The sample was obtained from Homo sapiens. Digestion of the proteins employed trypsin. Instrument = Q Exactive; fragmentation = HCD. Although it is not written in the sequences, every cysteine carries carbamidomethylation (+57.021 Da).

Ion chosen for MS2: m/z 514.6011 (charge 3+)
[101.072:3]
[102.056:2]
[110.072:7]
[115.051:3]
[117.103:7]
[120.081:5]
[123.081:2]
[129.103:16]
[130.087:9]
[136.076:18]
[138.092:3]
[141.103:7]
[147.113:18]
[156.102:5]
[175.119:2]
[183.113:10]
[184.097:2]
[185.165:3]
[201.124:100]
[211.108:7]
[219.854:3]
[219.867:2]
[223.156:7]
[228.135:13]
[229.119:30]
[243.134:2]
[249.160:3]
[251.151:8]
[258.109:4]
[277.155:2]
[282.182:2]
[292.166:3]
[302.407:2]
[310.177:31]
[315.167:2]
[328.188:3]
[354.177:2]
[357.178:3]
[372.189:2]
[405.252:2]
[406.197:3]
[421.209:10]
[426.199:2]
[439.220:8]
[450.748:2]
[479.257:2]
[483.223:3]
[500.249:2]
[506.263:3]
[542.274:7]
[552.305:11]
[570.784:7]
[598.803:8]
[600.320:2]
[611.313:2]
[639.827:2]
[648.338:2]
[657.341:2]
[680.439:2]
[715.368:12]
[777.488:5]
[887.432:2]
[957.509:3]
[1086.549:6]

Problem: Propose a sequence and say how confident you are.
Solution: DLVQEK(gg)YLEYK - 0.99

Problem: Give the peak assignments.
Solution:
y(1) 147.113
y(2) 310.177
y(3) 439.220
y(4) 552.305
y(5) 715.368
y(6) 957.509
y(6)++ 479.257
y(7) 1086.549
y(9)++ 657.341
b(2) 229.119
b(3) 328.188
y(1)-H2O 129.103
y(1)-NH3 130.087
y(2)-H2O 292.166
y(3)-H2O 421.209
y(8)-H2O++ 598.803
y(9)-H2O++ 648.338
b(2)-H2O 211.108
a(2) 201.124
VQ internal 228.135
LE internal 243.134
YL-CO internal 249.160
QE internal 258.109
YL internal 277.155
EK(gg)-H2O internal 354.177
VQE internal 357.178
EK(gg) internal 372.189
YLE internal 406.197
QEK(gg) internal 500.249
Q immonium 101.072
E immonium 102.056
Y immonium 136.076

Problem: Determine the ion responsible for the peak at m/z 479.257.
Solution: m/z 479.257 corresponds to y(6)++, i.e. the last 6 residues (KYLEYK), charge 2+.